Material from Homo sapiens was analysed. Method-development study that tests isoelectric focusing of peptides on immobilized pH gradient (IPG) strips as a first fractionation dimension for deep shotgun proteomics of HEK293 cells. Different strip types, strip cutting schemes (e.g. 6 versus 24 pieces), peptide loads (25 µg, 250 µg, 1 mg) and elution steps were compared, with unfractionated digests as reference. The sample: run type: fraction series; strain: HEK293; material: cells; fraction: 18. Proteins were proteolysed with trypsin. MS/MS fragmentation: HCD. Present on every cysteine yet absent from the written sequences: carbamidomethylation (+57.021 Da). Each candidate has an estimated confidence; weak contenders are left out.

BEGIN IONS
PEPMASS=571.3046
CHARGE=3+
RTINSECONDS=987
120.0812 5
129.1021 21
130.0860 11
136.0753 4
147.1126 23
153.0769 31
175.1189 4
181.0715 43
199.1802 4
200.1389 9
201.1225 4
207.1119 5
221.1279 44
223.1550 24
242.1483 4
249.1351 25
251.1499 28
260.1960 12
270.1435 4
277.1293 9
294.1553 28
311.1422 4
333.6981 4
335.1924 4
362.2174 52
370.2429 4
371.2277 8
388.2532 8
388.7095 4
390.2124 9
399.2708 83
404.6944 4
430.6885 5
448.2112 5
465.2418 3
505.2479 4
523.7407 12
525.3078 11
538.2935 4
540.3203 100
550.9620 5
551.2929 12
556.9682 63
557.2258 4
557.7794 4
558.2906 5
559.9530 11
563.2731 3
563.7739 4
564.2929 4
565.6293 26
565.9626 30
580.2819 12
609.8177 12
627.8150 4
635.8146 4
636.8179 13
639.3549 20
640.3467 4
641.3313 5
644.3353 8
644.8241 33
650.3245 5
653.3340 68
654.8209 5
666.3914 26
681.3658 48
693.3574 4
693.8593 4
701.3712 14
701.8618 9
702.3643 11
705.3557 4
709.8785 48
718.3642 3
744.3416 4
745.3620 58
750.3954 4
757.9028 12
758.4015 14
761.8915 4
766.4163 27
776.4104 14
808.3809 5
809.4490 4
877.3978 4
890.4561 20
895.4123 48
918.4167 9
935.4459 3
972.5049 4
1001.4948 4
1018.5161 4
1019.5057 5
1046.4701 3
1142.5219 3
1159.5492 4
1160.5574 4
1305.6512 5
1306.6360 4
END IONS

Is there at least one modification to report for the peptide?
Yes, it carries carbamylation on the N-terminus.

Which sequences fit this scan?
(+43.01)-HLISSLQNHNHQLK
Estimated confidence: 99%

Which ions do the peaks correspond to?
129.1021 y_1-H2O; 130.0860 y_1-NH3; 147.1126 y_1; 153.0769 a_1; 181.0715 b_1; 260.1960 y_2; 294.1553 b_2; 370.2429 y_3-H2O; 371.2277 y_3-NH3; 388.2532 y_3; 388.7095 y_6++; 525.3078 y_4; 565.6293 p-NH3+++; 565.9626 p-NH3+++ isotope; 609.8177 y_10++; 639.3549 y_5; 644.3353 y_11-H2O++; 644.8241 y_11-NH3++; 653.3340 y_11++; 701.3712 y_12-NH3++; 709.8785 y_12++; 757.9028 y_13-NH3++; 758.4015 y_13-NH3++ isotope; 766.4163 y_13++; 776.4104 y_6; 890.4561 y_7; 1001.4948 y_8-NH3; 1018.5161 y_8; 1305.6512 y_11; 1306.6360 b_11-H2O

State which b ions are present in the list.
b1 and b2.